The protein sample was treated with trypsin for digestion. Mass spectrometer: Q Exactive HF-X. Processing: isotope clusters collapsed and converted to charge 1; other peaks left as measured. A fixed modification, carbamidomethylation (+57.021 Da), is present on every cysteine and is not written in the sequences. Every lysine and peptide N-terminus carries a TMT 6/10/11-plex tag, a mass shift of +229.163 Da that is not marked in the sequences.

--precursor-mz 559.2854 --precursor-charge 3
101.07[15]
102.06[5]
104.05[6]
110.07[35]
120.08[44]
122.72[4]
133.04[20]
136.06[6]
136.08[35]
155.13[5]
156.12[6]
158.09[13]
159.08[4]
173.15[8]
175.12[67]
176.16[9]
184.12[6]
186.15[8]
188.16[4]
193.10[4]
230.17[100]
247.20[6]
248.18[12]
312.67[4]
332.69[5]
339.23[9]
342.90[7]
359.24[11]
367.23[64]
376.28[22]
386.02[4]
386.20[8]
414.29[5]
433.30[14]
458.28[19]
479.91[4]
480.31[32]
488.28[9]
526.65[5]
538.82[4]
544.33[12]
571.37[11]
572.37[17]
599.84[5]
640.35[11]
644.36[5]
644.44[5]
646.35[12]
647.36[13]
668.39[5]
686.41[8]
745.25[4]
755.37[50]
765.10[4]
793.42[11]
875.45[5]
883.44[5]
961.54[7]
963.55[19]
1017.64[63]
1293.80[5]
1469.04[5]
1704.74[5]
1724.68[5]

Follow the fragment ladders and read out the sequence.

Precursor m/z 559.2854 at 3+ works out to 1674.834 Da neutral mass.

Beginning at water plus a proton (19.018), read the y ions from the C-terminus:
y1 175.12: +156.10 = R
y3 359.24: +184.12 = perhaps A + L/I (order unknown)
y4 488.28: +129.04 = E
y6 646.35: +158.07 = perhaps A + S, or G + T (order unknown)
y7 793.42: +147.07 = F
Subtract the last y ion from the whole peptide (MH+): 882.42 = a stretch of undetermined residues

Reading the b ions from the N-terminus, with a proton (1.007) as the start:
b1 367.23: +366.22 = H with the terminal +229.16
b2 480.31: +113.08 = L/I
b3 640.35: +160.04 = C(+57.02)
b4 755.37: +115.02 = D
b5 883.44: +128.07 = Q

Combined: HLCDQF[gap 158.07]E[gap 184.12]R. These steps give only the mass of each gap. Read L as L or I.

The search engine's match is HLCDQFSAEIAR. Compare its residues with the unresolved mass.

SA accounts for the 158.07 gap (calc. 158.069).
IA accounts for the 184.12 gap (calc. 184.121).
The peptide's calculated mass is 1674.835 Da.

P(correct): 99%
Matched peaks: {"whole tag": 230.17, "y1": 175.12, "b1": 367.23, "b4": 755.37, "imm F": 120.08, "imm H": 110.07, "b2": 480.31, "imm C(cam)": 133.04, "imm Q": 101.07, "y1-NH3": 158.09, "y6": 646.35, "b3": 640.35, "y3": 359.24, "y7": 793.42, "y4": 488.28, "a1": 339.23, "b1^2": 184.12, "b5": 883.44, "imm E": 102.06, "int(SA)": 159.08}